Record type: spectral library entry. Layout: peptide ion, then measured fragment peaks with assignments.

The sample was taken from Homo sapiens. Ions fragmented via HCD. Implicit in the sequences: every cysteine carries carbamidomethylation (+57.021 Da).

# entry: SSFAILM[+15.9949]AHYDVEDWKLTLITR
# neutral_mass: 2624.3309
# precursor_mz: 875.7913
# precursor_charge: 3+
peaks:
• 110.073: 10% imm H
• 120.082: 64% imm F
• 129.104: 27%
• 147.078: 8% a2
• 159.093: 20% imm W
• 170.062: 4%
• 175.073: 9% b2
• 175.121: 13% y1
• 185.130: 5% int. AI
• 191.120: 4% int. FA-CO
• 197.130: 3% int. LT-H2O
• 199.183: 3%
• 207.115: 4% int. SF-CO
• 209.105: 6% int. AH
• 215.141: 3% int. LT
• 219.115: 10% int. FA
• 235.110: 4% int. SF
• 259.142: 4% y2-NH3
• 261.129: 4% int. LM[+15.9949]
• 273.138: 4% int. HY-CO
• 276.169: 10% y2
• 292.142: 4%
• 298.158: 11%
• 301.132: 5% int. HY
• 304.132: 59% b3-H2O
• 306.146: 8% int. SFA
• 315.184: 5% int. WK
• 322.143: 49% b3
• 332.165: 3% int. LM[+15.9949]A
• 332.201: 4% int. FAI
• 348.160: 3%
• 356.143: 3% int. M[+15.9949]AH
• 365.186: 10% a4
• 372.171: 4% int. AHY
• 375.170: 17% b4-H2O
• 389.256: 12% y3
• 393.181: 70% b4
• 416.160: 5% int. HYD
• 422.788: 6% y7++
• 461.247: 4%
• 469.229: 4% int. LM[+15.9949]AH
• 470.240: 4%
• 478.271: 8% a5
• 487.197: 4% int. AHYD
• 488.257: 10% b5-H2O
• 493.317: 4%
• 502.341: 16% y4
• 506.266: 20% b5
• 515.830: 20% y8++
• 573.346: 7% y9++
• 583.323: 4%
• 601.340: 4% b6-H2O
• 603.389: 54% y5
• 619.350: 4% b6
• 637.864: 4% y10++
• 686.039: 3%
• 687.400: 11% y11++
• 707.378: 8%
• 716.473: 100% y6
• 744.914: 6% y12++
• 745.068: 7%
• 759.297: 5%
• 768.439: 3%
• 768.746: 5% y19+++
• 796.442: 5%
• 817.777: 5% y20+++
• 826.447: 13% y13++
• 830.336: 5%
• 844.571: 33% y7
• 846.402: 3%
• 854.458: 9% p-CH4SO+++
• 894.977: 32% y14++
• 930.495: 22% y15++
• 959.489: 4%
• 972.013: 24% y16-CH4SO++
• 975.467: 4%
• 977.382: 4%
• 1004.015: 30% y16++
• 1028.559: 34% y17-CH4SO++
• 1030.659: 28% y8
• 1051.548: 4% y17-H2O++
• 1060.558: 46% y17++
• 1085.104: 17% y18-CH4SO++
• 1090.456: 6%
• 1091.474: 4%
• 1117.097: 20% y18++
• 1120.622: 12% y19-CH4SO++
• 1145.684: 16% y9
• 1152.615: 12% y19++
• 1194.670: 6%
• 1203.549: 3%
• 1226.142: 6% y20++
• 1252.576: 5% b11
• 1274.735: 15%
• 1373.793: 10% y11
• 1488.824: 19% y12
• 1531.719: 7% b14-CH4SO
• 1595.722: 8% b14
• 1651.890: 19% y13
• 1653.865: 5%
Match probability: 0.99